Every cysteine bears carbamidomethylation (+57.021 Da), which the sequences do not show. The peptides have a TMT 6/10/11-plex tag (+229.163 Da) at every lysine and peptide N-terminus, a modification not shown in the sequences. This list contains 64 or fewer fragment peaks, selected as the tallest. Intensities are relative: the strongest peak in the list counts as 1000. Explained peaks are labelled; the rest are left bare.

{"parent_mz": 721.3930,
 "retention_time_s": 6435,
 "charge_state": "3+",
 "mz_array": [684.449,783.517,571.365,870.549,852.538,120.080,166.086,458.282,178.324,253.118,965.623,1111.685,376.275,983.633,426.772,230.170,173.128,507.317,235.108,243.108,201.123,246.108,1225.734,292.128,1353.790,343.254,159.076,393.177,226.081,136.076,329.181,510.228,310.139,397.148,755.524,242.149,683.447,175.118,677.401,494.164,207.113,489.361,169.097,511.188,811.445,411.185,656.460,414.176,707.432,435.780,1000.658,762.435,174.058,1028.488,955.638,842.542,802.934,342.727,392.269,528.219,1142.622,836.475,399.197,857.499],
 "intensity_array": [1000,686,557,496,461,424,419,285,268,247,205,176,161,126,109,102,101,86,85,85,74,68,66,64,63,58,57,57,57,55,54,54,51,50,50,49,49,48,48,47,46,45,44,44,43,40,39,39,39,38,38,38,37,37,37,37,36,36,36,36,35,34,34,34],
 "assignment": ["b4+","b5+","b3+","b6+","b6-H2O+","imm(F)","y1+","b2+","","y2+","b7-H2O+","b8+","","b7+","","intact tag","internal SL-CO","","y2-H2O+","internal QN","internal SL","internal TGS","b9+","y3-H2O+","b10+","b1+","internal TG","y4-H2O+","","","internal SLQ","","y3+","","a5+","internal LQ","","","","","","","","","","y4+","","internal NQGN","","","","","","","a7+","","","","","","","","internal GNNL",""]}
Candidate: IDLLVSLQNQGNNLTGSF [very high]
Modified residues: only the fixed ones; Elemental formula: C92[13C]4H157N24[15N]O31; Monoisotopic mass: 2161.1582 Da; Error: -0.5 ppm; Backbone bonds with an ion: 14 of 17; Measured neutral mass: 2161.157 Da; Stretches of unproven order: G11-L14

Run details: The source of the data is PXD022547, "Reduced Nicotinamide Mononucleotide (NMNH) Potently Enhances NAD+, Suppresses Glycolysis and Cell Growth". The sample is from Homo sapiens. Proteolytic enzyme: trypsin. The fragmentation method was HCD, and the measurements were made on Orbitrap Fusion Lumos.